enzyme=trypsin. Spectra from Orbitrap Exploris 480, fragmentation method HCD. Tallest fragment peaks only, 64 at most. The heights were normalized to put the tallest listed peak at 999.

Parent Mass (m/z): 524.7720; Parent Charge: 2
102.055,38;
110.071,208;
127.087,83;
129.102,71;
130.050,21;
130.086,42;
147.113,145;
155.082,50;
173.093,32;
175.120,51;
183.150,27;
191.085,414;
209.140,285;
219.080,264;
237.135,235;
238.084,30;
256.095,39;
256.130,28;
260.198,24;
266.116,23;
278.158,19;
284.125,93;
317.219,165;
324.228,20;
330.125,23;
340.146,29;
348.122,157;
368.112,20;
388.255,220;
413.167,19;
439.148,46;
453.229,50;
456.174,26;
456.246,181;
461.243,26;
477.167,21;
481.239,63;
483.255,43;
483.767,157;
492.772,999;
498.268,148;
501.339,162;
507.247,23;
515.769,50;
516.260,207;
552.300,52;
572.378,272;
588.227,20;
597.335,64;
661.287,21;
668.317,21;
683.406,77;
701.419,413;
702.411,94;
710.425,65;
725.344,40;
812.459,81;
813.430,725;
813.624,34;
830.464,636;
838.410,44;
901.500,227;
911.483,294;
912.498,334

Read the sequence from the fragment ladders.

The precursor at m/z 524.7720 with charge 2+ has a neutral mass of 1047.529 Da.

Starting from water plus a proton (19.018), the y series reads from the C-terminus:
y1 147.113: +128.095 = K
y2 260.198: +113.085 = L/I
y3 317.219: +57.021 = G
y4 388.255: +71.036 = A
y5 501.339: +113.084 = L/I
y6 572.378: +71.039 = A
y7 701.419: +129.041 = E
y8 830.464: +129.045 = E
y9 901.500: +71.036 = A
Step from the last y ion to MH+: 147.04 = M(+15.99)

The b-ion series, read from the N-terminus, with a start of 1.007 (one proton):
b2 219.080: +218.073 = possibly A + M(+15.99), or M + S
b3 348.122: +129.042 = E
b4 477.167: +129.045 = E
b6 661.287: +184.120 = possibly A + L/I

Answer: the peptide is M[+15.9949]AEEALAGLK, with calculated mass 1047.527 Da. The ladders do not distinguish L from I.

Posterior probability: 99%
Assigned peaks: imm. E (102.055), y1-H2O (129.102), y1-NH3 (130.086), y1 (147.113), b2-CH4SO (155.082), a2 (191.085), b2 (219.080), y2 (260.198), b3-CH4SO (284.125), y3 (317.219), b3 (348.122), y4 (388.255), b4-CH4SO (413.167), b4 (477.167), parent-CH4SO 2+ (492.772), y5 (501.339), parent-H2O 2+ (515.769), parent-NH3 2+ (516.260), y6 (572.378), b6 (661.287), y7-H2O (683.406), y7 (701.419), b8-CH4SO (725.344), y8-H2O (812.459), y8-NH3 (813.430), y8 (830.464), y9 (901.500)